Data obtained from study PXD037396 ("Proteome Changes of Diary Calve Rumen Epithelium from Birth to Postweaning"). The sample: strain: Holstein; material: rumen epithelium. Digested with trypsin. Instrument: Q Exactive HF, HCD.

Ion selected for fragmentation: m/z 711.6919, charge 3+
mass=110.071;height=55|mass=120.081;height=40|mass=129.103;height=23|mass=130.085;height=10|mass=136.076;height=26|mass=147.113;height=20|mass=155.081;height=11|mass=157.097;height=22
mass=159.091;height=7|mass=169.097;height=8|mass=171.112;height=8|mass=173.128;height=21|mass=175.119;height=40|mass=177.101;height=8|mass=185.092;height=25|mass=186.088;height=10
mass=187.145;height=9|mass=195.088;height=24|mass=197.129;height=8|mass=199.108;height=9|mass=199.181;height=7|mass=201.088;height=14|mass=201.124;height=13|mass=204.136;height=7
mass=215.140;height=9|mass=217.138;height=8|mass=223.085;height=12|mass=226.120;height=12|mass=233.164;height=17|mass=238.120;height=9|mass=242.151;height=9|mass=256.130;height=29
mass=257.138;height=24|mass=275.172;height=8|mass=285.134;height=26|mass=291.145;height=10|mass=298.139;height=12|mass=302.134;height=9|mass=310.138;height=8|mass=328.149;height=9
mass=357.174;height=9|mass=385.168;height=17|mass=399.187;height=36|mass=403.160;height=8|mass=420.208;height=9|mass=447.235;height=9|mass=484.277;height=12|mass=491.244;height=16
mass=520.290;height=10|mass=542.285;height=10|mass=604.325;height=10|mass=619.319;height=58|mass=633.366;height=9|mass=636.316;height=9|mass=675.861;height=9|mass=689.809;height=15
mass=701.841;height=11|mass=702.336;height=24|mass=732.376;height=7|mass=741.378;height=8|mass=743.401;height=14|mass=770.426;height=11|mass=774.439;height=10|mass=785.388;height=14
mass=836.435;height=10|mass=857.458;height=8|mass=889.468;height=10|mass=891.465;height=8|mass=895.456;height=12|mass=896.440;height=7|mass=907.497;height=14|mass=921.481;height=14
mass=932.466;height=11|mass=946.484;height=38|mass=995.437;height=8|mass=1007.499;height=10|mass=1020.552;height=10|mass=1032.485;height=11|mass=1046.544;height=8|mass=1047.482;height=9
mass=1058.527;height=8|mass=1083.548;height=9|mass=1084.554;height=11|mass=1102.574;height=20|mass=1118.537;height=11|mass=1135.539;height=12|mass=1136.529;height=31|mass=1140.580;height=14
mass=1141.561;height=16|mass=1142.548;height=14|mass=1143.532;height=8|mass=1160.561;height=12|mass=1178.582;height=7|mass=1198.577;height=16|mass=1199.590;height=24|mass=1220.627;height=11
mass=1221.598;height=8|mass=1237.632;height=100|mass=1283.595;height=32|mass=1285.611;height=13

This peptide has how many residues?
It contains 20 residues.

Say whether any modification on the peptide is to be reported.
No modifications to list.

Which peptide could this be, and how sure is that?
SPAEPTEALPGPESHLTFPR
How sure: confident

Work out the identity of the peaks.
{"Imm-H": 110.071, "Imm-F": 120.081, "a2": 157.097, "y1": 175.119, "b2": 185.092, "b3-18": 238.120, "b3": 256.130, "internal-PAE": 298.139, "internal-TEA": 302.134, "internal-EPT-18": 310.138, "internal-EPT": 328.149, "a4": 357.174, "b4": 385.168, "internal-AEPT": 399.187, "y4": 520.290, "y9^2": 542.285, "y11^2": 619.319, "y5": 633.366, "y12^2": 675.861, "y6": 770.426, "y7": 857.458, "b9": 896.440, "b11-18": 1032.485, "y9": 1083.548, "y9 13C": 1084.554, "y10": 1140.580, "y11-17": 1220.627, "y11": 1237.632}

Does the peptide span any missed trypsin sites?
It has none.

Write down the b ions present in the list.
b2, b3, b4 and b9.

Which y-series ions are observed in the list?
y1, y4, y5, y6, y7, y9, y10, y11 and y12.

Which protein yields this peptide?
Chromosome 23 C6orf132 homolog (C23H6orf132, A0A3Q1LLX1), residues 279 to 298.